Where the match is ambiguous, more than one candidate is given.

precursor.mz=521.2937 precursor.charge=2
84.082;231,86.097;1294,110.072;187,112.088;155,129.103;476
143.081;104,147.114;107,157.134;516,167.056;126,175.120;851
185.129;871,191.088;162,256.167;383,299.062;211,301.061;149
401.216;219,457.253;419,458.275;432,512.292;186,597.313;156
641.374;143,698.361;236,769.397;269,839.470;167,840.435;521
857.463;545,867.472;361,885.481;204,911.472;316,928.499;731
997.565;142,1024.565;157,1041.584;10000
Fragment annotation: y1 +R = 175.120, y3 +PE = 401.216, y8 = 857.463, y9 +A = 928.499, b2 +IA = 185.129, b3 +A = 256.167, b7 = 641.374, b9 +PE = 867.472, y5-NH3 = 597.313, y6-NH3 = 698.361, y7-NH3 = 769.397, y8-NH3 = 840.435, y9-NH3 = 911.472, a2 = 157.134, precursor-H2O^2+ = 512.292, precursor = 1041.584, immonium L/I = 86.097, immonium R-NH3 = 112.088
Top candidate: IAAATGRPER (0.99)
Mods: none
Formula: C43H76N16O14
Error: +0.1 ppm
Backbone bonds with an ion: 5 of 9
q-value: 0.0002
Observed mass: 1040.573 Da
Residues whose order the peaks leave open: A4-R7, P8-E9

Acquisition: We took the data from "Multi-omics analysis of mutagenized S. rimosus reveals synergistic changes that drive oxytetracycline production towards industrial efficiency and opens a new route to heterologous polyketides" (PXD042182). Sample origin: Streptomyces rimosus subsp. rimosus. Sample details: material: cells. Digested with trypsin. The instrument in this experiment was Q Exactive HF. Note that fragments of known charge are reported as if singly charged.